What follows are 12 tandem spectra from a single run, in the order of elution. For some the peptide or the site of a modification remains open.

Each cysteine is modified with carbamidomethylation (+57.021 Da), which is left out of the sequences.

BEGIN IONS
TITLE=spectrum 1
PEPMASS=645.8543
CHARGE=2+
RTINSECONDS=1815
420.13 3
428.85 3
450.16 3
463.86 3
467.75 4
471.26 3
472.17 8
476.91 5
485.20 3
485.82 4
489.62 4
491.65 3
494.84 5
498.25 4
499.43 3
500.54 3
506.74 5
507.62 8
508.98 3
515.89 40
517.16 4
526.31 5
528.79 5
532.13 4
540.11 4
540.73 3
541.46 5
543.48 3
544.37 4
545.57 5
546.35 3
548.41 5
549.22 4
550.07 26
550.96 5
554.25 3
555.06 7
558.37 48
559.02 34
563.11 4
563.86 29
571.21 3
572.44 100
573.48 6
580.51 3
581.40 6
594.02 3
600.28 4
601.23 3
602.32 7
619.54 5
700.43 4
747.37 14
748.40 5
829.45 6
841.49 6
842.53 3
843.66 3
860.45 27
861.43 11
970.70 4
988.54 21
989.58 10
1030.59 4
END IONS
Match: SSKKLRESNIE (confidence 0.99)
Modifications: none
Bond coverage: 8 of 10
What each peak is: 515.89 [b_9^2], 526.31 [b_5-H2O], 544.37 [b_5], 550.07 [y_9-H2O^2], 559.02 [y_9^2], 572.44 [b_10^2], 700.43 [b_6], 747.37 [y_6], 748.40 [y_6+i], 829.45 [b_7], 860.45 [y_7], 861.43 [y_7+i], 988.54 [y_8], 989.58 [y_8+i], 1030.59 [b_9]

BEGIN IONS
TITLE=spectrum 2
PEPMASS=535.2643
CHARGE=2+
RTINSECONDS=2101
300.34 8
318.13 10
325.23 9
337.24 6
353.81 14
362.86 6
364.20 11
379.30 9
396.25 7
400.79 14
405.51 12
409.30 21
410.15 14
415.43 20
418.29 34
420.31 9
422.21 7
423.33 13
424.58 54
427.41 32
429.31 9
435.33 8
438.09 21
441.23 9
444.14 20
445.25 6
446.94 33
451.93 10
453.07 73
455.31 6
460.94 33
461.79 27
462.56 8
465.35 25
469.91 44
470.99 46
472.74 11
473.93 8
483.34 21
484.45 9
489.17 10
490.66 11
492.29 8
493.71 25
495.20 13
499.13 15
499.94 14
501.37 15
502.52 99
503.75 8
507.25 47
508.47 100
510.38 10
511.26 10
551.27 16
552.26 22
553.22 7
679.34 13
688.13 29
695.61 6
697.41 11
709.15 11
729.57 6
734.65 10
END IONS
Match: unassigned

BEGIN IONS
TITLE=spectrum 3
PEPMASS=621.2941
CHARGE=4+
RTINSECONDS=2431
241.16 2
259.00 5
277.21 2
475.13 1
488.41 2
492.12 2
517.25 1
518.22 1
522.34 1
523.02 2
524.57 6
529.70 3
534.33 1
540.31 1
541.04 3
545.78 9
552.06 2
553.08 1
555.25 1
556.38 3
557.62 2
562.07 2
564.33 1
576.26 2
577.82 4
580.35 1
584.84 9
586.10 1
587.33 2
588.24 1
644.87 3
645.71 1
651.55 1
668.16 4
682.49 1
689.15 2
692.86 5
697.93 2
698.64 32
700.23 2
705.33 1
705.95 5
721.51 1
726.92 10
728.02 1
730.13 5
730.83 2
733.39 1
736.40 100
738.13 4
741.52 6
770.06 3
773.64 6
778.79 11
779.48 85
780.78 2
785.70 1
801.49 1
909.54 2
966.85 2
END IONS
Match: CTARVTKKVEQGDKSEDCIEE (confidence 0.95)
Modifications: only the fixed ones
Bond coverage: 4 of 20
What each peak is: 259.00 [y_2-H2O], 698.64 [b_18^3], 736.40 [b_19^3], 779.48 [b_20^3], 909.54 [b_16^2]

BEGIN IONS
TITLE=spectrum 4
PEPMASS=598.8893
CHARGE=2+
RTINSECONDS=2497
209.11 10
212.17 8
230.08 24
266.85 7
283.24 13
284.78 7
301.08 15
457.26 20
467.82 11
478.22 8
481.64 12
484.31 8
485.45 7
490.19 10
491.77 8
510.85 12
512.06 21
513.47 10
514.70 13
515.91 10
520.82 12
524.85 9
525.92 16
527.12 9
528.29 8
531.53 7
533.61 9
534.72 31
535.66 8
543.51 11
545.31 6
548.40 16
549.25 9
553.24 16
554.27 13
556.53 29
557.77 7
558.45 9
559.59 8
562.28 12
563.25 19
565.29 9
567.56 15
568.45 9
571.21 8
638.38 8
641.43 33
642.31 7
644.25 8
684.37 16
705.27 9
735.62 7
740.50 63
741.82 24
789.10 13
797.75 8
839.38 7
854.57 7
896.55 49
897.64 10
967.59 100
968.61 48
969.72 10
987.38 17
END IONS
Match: no reliable match

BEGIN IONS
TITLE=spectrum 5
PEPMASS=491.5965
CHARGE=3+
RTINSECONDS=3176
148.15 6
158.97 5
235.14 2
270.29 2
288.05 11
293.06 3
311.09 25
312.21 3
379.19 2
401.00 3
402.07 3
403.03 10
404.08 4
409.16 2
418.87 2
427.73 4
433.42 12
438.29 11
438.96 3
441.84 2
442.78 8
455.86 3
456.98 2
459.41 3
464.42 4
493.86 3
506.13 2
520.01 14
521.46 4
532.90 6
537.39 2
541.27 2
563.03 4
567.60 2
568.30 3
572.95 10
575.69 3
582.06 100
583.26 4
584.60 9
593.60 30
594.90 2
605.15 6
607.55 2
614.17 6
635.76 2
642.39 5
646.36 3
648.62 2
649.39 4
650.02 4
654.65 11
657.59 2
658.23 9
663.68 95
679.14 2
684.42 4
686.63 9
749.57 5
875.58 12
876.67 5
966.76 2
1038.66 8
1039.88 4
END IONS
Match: TGEPRTPKPVVYE (confidence 0.95)
Modifications: none
Bond coverage: 7 of 12
What each peak is: 148.15 [y_1], 158.97 [b_2], 288.05 [b_3], 293.06 [y_2-H2O], 311.09 [y_2], 541.27 [b_5], 572.95 [b_11-H2O^2], 582.06 [b_11^2], 584.60 [y_10-H2O^2], 593.60 [y_10^2], 642.39 [b_6], 658.23 [y_11^2], 663.68 [b_12^2], 686.63 [y_12^2]

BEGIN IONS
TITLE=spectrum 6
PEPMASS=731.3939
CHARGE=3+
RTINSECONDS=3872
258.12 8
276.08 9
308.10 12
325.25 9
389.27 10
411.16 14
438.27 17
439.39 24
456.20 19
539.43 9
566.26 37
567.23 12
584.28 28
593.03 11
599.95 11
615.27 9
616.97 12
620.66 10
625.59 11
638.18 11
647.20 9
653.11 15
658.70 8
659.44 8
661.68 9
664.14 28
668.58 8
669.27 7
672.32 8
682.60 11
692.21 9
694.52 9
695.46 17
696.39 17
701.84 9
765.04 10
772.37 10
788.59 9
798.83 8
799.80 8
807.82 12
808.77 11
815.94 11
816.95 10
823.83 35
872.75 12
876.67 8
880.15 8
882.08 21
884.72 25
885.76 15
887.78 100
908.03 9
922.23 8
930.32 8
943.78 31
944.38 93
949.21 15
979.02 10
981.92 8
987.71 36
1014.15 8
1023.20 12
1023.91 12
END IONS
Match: [Acetyl]-TSEAPRVKNKNPAPIQISAE (confidence 0.75) or something unlisted (confidence 0.25)
What each peak is: 584.28 [y_11^2], 658.70 [b_18^3], 823.83 [b_15^2], 887.78 [b_16^2], 944.38 [b_17^2], 981.92 [y_18^2], 987.71 [b_18^2], 1014.15 [b_19-H2O^2], 1023.20 [b_19^2]

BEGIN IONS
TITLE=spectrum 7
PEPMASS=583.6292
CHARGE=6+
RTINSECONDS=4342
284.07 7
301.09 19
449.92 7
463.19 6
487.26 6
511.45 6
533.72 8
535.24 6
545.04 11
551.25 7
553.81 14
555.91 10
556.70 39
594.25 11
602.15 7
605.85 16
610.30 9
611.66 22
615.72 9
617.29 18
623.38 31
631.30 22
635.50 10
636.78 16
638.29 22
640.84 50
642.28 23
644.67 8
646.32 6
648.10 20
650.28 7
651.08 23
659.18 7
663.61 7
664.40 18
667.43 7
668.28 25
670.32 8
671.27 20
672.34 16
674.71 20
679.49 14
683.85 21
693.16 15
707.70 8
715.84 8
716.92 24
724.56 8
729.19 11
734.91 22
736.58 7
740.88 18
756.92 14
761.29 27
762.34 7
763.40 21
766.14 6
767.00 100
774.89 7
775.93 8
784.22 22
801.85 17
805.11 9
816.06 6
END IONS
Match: YHGVQARGQLVRNADNSVTNFRDLLGKSHDE (confidence 0.99)
Modifications: none
Bond coverage: 6 of 30
What each peak is: 301.09 [b_2], 449.92 [y_8^2], 487.26 [y_4], 623.38 [b_17^3], 638.29 [b_6-H2O], 715.84 [y_12^2], 775.93 [b_14^2], 816.06 [y_14^2]

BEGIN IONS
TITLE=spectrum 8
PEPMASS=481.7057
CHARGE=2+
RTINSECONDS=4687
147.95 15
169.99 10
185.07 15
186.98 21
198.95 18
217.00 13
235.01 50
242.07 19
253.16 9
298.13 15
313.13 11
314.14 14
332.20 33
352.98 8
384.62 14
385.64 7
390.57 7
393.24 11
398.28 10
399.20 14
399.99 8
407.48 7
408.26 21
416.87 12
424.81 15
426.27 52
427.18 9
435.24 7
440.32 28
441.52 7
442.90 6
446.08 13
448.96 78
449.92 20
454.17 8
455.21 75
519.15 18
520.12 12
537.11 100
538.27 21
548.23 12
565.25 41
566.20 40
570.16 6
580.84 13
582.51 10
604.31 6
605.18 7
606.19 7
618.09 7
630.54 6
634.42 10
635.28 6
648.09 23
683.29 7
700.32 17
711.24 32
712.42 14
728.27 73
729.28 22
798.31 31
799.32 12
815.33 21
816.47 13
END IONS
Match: none found

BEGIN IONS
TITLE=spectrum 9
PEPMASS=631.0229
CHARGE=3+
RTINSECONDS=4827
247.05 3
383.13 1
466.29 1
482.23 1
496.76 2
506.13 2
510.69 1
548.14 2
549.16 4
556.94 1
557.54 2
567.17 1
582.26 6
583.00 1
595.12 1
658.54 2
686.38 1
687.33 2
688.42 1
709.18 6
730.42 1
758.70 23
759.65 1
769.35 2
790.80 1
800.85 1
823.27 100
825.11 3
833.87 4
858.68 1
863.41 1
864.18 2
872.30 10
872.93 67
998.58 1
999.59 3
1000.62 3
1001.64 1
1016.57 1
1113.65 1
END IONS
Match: IVKQITSIHIEPGVEVE (confidence 0.90)
Modifications: none
Bond coverage: 5 of 16
What each peak is: 247.05 [y_2], 549.16 [b_15^3], 582.26 [b_5], 709.18 [b_13^2], 758.70 [b_14^2], 823.27 [b_15^2], 872.93 [b_16^2]

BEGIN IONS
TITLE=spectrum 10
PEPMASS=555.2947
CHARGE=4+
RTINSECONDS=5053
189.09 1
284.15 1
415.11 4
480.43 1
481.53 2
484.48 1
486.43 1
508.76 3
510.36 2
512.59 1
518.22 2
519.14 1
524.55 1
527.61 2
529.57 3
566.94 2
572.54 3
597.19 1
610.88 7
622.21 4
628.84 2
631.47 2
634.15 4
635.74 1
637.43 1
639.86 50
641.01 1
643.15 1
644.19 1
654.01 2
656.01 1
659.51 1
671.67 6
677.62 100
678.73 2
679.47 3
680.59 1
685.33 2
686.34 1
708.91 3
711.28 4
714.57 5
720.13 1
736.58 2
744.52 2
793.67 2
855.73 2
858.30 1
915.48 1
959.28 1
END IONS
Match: STLSDENNDLRTKLLKLEE (confidence 0.99)
Modifications: none
Bond coverage: 8 of 18
What each peak is: 415.11 [y_10^3], 518.22 [y_4], 529.57 [y_13^3], 572.54 [y_14^3], 622.21 [y_10^2], 639.86 [y_16^3], 677.62 [y_17^3], 679.47 [y_11^2], 711.28 [y_18^3]

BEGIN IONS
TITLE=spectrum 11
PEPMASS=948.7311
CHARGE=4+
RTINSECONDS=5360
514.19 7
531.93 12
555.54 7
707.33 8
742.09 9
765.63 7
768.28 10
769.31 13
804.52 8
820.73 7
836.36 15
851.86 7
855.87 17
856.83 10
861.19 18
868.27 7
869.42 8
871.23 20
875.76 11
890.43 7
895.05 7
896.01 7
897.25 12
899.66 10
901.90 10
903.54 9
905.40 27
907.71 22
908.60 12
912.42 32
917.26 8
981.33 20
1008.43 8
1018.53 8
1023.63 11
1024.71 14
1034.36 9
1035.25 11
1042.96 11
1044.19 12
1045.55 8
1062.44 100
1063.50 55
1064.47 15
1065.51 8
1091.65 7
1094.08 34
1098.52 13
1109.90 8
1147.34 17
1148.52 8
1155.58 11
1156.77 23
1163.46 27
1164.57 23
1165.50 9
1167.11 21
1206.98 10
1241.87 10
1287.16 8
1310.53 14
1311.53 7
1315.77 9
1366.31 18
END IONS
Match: [Gln->pyro-Glu]-QIECPLKGVTLLNSPRYNKDTAFTPEERQKFE (confidence 0.99)
Modifications: cyclisation to pyroglutamate on the N-terminus
Bond coverage: 11 of 31
What each peak is: 514.19 [b_4], 531.93 [y_8^2], 555.54 [b_10^2], 742.09 [y_12^2], 804.52 [b_21^3], 836.36 [y_6], 1008.43 [b_9], 1034.36 [b_18^2], 1062.44 [y_8], 1063.50 [y_8+i], 1098.52 [b_19^2], 1155.58 [b_20^2], 1163.46 [y_9], 1164.57 [y_9+i], 1241.87 [b_22^2], 1310.53 [y_10], 1311.53 [y_10+i]

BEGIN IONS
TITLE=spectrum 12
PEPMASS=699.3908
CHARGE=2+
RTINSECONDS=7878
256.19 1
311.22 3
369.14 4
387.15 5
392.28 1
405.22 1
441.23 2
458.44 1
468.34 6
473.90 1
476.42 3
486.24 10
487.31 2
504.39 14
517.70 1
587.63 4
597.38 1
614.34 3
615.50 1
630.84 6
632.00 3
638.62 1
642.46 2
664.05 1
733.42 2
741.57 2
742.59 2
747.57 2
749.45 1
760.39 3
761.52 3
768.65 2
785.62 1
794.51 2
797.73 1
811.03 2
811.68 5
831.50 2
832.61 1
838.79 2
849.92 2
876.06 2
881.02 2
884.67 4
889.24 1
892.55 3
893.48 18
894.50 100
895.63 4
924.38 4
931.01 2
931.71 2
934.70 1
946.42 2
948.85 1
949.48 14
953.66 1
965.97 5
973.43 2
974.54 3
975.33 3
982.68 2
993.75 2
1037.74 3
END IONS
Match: SVSMVPPLLLNVE (confidence 0.95)
Modifications: none
Bond coverage: 4 of 12
What each peak is: 387.15 [b_4-H2O], 476.42 [a_5], 486.24 [b_5-H2O], 487.31 [b_5-H2O+i], 504.39 [b_5], 587.63 [y_5], 811.68 [b_8], 894.50 [y_8], 895.63 [y_8+i], 993.75 [y_9], 1037.74 [b_10]

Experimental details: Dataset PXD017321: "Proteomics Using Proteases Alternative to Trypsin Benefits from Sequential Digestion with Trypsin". The sample was taken from Schizosaccharomyces pombe OY26. Note that the data were acquired on LTQ Orbitrap Elite with CID fragmentation. MS2 resolution: low (0.5 m/z tolerance).